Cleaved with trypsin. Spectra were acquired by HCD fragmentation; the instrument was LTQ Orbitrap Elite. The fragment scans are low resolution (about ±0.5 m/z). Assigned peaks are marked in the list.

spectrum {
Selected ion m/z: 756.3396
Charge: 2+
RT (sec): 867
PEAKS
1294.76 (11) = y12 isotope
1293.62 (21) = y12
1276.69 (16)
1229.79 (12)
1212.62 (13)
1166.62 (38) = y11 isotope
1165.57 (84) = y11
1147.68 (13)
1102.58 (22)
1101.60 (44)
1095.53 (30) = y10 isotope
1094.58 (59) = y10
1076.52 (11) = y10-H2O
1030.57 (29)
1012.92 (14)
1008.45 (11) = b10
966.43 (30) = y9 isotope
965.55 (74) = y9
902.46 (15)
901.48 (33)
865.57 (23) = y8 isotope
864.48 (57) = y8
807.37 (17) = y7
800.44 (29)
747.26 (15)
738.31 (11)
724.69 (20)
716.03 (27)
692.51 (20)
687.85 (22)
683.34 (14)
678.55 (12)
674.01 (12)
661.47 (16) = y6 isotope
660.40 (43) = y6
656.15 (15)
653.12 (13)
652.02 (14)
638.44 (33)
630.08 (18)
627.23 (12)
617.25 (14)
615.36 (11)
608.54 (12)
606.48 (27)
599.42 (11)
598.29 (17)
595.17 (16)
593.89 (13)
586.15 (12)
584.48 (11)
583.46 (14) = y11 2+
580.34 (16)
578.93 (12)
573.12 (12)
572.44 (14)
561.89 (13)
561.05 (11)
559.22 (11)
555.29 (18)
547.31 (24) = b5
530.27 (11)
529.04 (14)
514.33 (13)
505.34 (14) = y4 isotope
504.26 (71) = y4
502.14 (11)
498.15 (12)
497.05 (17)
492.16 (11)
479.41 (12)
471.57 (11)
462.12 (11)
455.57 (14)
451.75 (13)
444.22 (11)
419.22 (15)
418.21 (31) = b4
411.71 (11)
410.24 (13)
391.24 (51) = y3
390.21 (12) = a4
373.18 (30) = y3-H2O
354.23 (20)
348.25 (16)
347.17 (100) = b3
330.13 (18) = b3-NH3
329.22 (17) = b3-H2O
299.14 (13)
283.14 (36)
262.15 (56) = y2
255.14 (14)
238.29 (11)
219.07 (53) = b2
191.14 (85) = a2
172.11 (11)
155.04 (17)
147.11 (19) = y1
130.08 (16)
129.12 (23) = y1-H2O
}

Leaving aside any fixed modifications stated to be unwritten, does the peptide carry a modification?
Yes, specifically oxidation on M1 and oxidation on M8.

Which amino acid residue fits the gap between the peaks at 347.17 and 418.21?
The interval measures 71.04 and matches alanine (A), residue mass 71.04.

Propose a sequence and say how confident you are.
M[Oxidation]AQAETGM[Oxidation]GVIEDK
Probability correct: 0.99

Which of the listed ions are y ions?
y1, y2, y3, y4, y6, y7, y8, y9, y10, y11 and y12.

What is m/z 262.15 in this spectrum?
Assignment for m/z 262.15: y2, i.e. the last 2 residues (DK), charge 1+.

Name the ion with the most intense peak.
m/z 347.17 is due to b3, that is, the first 3 residues (MAQ), charge 1+.

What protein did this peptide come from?
Aldehyde-alcohol dehydrogenase (Ccel_3198, B8I0G2, Ruminiclostridium cellulolyticum), residues 57 to 70.